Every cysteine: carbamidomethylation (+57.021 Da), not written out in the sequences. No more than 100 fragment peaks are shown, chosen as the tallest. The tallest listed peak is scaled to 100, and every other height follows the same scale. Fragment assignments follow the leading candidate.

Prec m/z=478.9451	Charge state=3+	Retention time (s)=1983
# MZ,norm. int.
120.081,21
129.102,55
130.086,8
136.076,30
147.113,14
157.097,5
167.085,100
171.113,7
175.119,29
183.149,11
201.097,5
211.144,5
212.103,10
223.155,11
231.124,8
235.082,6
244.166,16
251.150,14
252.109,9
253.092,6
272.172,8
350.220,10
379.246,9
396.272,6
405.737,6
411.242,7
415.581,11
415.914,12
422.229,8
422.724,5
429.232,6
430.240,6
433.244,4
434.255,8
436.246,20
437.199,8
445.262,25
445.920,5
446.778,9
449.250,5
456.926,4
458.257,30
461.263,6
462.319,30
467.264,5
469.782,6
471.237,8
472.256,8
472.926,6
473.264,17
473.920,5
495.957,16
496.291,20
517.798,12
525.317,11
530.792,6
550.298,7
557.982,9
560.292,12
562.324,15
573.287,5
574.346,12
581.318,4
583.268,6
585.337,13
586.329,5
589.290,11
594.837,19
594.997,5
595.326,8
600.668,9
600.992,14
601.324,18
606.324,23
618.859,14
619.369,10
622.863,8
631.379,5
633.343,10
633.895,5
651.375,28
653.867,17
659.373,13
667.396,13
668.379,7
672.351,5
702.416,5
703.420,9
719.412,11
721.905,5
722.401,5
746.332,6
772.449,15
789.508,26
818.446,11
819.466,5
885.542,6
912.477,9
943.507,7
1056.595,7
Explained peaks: 147.113: y1 +K | 244.166: y2 +P | 606.324: y5 +FSQ | 719.412: y6 +L | 943.507: y8 +SH | 472.256: y8²⁺ | 1056.595: y9 +I | 585.337: y10²⁺ +I | 653.867: y11²⁺ +H | 436.246: y11³⁺ | 379.246: b3 +KHI | 129.102: y1-H2O | 130.086: y1-NH3 | 589.290: y5-NH3 | 473.264: precursor-NH3³⁺ | 120.081: immonium F
Best candidate: KHIISHLFSQPK, probability 98%
PTMs: none
Calculated monoisotopic mass: 1433.8143 Da
Mass error: -0.6 ppm
Matched intensity: 21%
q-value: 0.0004
Protein match: Nuclear pore complex protein Nup160 (NUP160, Q12769)
Taxon: Homo sapiens
Order not fixed by the main ion series: S5-H6, F8-Q10

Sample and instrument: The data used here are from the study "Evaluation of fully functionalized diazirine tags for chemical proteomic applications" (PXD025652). Sampled organism(s): Homo sapiens. The protease here was trypsin. Recorded with HCD fragmentation (instrument: Orbitrap Fusion Lumos).